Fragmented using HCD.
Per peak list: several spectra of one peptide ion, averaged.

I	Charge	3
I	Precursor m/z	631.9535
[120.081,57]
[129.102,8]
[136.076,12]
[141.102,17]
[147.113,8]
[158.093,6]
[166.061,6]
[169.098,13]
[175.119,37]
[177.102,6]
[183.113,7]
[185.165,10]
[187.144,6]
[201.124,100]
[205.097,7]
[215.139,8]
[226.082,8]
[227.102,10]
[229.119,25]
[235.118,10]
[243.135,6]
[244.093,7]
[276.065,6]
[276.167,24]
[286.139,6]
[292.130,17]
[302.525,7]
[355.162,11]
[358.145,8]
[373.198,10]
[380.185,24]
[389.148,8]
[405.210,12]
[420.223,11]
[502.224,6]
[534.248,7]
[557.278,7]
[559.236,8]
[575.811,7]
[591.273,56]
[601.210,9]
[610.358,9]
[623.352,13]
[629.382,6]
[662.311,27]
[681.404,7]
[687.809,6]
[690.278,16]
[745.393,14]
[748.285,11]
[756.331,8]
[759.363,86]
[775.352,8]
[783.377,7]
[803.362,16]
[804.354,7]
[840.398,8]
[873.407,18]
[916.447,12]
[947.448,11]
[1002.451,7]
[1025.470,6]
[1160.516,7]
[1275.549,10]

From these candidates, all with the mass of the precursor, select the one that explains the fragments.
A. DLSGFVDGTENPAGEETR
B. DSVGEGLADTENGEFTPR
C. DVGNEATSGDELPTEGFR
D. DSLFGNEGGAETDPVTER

A, that is, DLSGFVDGTENPAGEETR. The matched b and y ions number 14 for A, 1 for B, 2 for C and 3 for D.

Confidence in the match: 99%
Peak assignments:
- 175.119: y1
- 276.167: y2
- 405.210: y3
- 534.248: y4
- 591.273: y5
- 662.311: y6
- 759.363: y7
- 380.185: y7^2
- 873.407: y8
- 1002.451: y9
- 1160.516: y11
- 1275.549: y12
- 687.809: y13^2
- 229.119: b2
- 158.093: y1-17
- 355.162: b4-18
- 201.124: a2
- 141.102: int PA-28
- 169.098: int PA
- 177.102: int GF-28
- 205.097: int GF
- 226.082: int EN-18
- 244.093: int EN
- 292.130: int SGF
- 120.081: imm(F)